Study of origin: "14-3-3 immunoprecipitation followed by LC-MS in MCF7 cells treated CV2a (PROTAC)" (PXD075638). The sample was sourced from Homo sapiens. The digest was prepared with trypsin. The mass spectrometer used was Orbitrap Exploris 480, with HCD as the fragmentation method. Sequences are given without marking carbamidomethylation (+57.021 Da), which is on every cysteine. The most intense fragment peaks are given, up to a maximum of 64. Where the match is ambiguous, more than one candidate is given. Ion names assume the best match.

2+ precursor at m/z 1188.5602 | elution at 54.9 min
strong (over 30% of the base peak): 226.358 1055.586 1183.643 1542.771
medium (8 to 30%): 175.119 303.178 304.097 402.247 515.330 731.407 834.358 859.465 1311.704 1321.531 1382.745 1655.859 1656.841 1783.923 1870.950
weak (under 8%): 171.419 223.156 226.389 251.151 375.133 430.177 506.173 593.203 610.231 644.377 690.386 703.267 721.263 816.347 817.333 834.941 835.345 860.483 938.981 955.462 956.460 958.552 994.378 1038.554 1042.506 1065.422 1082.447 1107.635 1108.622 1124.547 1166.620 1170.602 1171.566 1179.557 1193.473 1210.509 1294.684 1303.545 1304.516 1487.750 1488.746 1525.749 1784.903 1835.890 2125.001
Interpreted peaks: {"y1": 175.12, "y2": 303.18, "b3": 304.10, "internal GDMA": 375.13, "y3": 402.25, "b5": 506.17, "y4": 515.33, "b6": 593.20, "y5": 644.38, "b7": 721.26, "y6": 731.41, "b8-H2O": 816.35, "b8-NH3": 817.33, "b8": 834.36, "y7": 859.47, "b9": 994.38, "y9-NH3": 1038.55, "y9": 1055.59, "b10": 1065.42, "y10-NH3": 1166.62, "precursor-H2O 2+": 1179.56, "y10": 1183.64, "b11": 1193.47, "y11-NH3": 1294.68, "b12-NH3": 1304.52, "y11": 1311.70, "b12": 1321.53, "y12": 1382.75, "y13-NH3": 1525.75, "y13": 1542.77, "y14": 1655.86, "y15": 1783.92, "y16": 1870.95}
Rank 1: MGDMASQLCAQQPVQSELVQR, probability 0.98
PTMs: only the fixed ones | Bonds covered: 16 of 20 | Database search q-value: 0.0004 | Observed mass: 2375.106 Da